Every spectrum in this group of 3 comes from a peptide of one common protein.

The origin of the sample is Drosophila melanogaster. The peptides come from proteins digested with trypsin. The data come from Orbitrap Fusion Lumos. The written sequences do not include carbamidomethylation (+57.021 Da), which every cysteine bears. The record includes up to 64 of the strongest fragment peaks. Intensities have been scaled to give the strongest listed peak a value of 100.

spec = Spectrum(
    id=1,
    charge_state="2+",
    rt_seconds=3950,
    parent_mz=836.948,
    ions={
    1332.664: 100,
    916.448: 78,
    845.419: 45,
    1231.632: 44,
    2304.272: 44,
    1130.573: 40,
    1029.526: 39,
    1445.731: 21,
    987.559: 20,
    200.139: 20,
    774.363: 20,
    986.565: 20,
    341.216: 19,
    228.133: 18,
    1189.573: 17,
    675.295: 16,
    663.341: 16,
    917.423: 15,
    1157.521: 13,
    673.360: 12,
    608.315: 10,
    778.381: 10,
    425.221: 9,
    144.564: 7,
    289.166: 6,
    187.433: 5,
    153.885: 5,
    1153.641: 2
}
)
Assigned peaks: 289.17 = y2 | 675.30 = y5 | 774.36 = y6 | 845.42 = y7 | 916.45 = y8 | 1029.53 = y9 | 1130.57 = y10 | 1231.63 = y11 | 1332.66 = y12 | 1445.73 = y13 | 228.13 = b2 | 341.22 = b3 | 200.14 = a2
Sequence: NLLTTTLAAVQEENR
Probability correct: 99%
Competing matches: none found

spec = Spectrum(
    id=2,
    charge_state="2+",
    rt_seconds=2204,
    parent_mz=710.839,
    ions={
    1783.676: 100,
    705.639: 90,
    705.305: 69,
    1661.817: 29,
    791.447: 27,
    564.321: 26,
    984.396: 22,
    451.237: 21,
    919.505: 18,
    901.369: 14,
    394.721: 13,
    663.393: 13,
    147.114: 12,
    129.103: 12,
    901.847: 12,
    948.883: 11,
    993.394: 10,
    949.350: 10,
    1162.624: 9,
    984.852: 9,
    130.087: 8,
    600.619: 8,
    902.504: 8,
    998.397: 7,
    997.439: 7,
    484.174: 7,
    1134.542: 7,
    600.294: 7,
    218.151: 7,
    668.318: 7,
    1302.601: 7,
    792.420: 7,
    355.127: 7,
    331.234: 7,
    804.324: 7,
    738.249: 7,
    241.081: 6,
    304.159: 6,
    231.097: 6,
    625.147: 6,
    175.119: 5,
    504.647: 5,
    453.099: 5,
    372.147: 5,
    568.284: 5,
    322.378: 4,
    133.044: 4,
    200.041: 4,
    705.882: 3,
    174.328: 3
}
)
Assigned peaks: 175.12 = y1 | 304.16 = y2 | 451.24 = y3 | 564.32 = y4 | 663.39 = y5 | 791.45 = y6 | 919.51 = y7 | 241.08 = b2-18 | 355.13 = b3-18 | 484.17 = b4-18 | 231.10 = a2
Sequence: EENEQQVLFER
Probability correct: 99%
Competing matches: none found

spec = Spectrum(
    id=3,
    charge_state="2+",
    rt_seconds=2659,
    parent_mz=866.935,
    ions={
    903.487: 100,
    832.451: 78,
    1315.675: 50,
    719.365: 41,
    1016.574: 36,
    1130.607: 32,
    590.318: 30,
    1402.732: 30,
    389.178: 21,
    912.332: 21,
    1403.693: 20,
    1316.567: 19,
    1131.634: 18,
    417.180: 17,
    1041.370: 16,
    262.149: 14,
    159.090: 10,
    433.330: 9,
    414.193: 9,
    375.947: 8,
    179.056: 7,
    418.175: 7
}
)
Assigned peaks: 262.15 = y2 | 590.32 = y5 | 719.37 = y6 | 832.45 = y7 | 903.49 = y8 | 1016.57 = y9 | 1130.61 = y10 | 1315.68 = y12 | 1402.73 = y13 | 418.18 = b4 | 159.09 = imm. W
Sequence: GSWSGQNLALETQVSR
Probability correct: 99%
Competing matches: none found

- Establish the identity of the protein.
  Centrosomin's beautiful sister, isoform A (Golgin97, Q7K4K7).

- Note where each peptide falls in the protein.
  NLLTTTLAAVQEENR (193-207), GSWSGQNLALETQVSR (259-274), EENEQQVLFER (340-350).

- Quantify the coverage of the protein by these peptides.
  Sequence coverage: 42/611 residues, 7%.